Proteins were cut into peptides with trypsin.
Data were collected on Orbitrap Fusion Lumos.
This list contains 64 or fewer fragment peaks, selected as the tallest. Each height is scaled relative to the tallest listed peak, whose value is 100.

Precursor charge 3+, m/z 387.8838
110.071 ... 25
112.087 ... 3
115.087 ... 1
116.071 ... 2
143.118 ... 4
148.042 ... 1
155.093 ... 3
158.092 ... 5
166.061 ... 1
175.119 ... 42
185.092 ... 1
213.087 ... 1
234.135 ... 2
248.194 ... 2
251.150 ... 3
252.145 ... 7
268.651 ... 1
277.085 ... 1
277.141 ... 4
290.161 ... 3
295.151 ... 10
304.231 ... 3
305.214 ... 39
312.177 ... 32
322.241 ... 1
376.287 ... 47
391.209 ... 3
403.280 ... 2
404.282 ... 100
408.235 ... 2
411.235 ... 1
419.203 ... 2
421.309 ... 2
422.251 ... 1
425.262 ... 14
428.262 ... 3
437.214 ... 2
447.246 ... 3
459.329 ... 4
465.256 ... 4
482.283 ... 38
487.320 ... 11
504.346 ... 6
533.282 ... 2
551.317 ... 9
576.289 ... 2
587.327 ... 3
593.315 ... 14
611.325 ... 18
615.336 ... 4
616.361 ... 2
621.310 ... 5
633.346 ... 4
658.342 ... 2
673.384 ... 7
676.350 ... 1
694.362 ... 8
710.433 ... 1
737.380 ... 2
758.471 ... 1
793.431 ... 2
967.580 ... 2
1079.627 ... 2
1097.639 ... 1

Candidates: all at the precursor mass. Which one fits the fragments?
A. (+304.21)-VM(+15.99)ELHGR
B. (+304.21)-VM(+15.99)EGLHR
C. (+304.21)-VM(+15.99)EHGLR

The answer is B, (+304.21)-VM(+15.99)EGLHR. b and y ion matches: 6 for A, 8 for B and 5 for C.

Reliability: 99%
Fragment annotation:
  175.119 y1 +R
  312.177 y2 +H
  425.262 y3 +L
  482.283 y4 +G
  611.325 y5 +E
  404.282 b1 +(+304.21)-V
  551.317 b2 +M(+15.99)
  737.380 b4 +EG
  158.092 y1-NH3
  295.151 y2-NH3
  408.235 y3-NH3
  465.256 y4-NH3
  593.315 y5-H2O
  694.362 y6-CH4SO
  487.320 b2-CH4SO
  616.361 b3-CH4SO
  673.384 b4-CH4SO
  376.287 a1
  251.150 LH internal
  277.085 M(+15.99)E internal
  437.214 EGLH internal
  110.071 imm. H
  112.087 imm. R-NH3
  305.214 cleaved tag